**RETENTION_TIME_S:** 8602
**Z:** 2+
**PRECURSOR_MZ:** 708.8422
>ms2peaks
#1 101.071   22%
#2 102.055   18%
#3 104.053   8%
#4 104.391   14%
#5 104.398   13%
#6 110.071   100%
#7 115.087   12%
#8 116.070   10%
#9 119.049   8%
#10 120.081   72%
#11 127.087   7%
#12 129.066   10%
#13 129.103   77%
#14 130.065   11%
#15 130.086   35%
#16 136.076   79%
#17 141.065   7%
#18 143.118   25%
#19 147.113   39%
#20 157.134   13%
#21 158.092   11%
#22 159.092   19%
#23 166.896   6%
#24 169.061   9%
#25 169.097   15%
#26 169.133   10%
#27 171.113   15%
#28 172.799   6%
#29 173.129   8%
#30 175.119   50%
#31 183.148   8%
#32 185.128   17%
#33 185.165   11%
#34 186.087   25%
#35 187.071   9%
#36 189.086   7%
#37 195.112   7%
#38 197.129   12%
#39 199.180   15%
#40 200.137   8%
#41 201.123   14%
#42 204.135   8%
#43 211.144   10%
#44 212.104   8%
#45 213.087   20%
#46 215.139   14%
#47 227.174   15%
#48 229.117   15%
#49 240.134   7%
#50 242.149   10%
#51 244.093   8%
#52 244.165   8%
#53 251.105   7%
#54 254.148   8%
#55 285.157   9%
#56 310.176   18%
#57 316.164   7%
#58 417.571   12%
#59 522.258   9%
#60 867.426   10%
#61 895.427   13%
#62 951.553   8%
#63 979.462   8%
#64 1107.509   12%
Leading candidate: TFRDDLFPDYK
Certainty: very likely
Calculated monoisotopic mass: 1415.6721 Da | Share of listed intensity explained: 32% | Backbone bonds with an ion: 3 of 10 | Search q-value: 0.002 | Protein: DNA polymerase I (polA, A0ABR4REW5) | Protein positions: 95-105 | Protein's organism: Bordetella bronchiseptica | Order not fixed by the main ion series: T1-F7, P8-D9
Peak annotations: imm. F = 120.081 | y1-H2O = 129.103 | y1-NH3 = 130.086 | imm. Y = 136.076 | y1 = 147.113 | y2 = 310.176 | y4 = 522.258 | b7 = 895.427 | b9 = 1107.509

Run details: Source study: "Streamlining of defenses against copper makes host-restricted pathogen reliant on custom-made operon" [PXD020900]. The specimen is from Bordetella bronchiseptica. Cleaved with trypsin. Spectra from Q Exactive.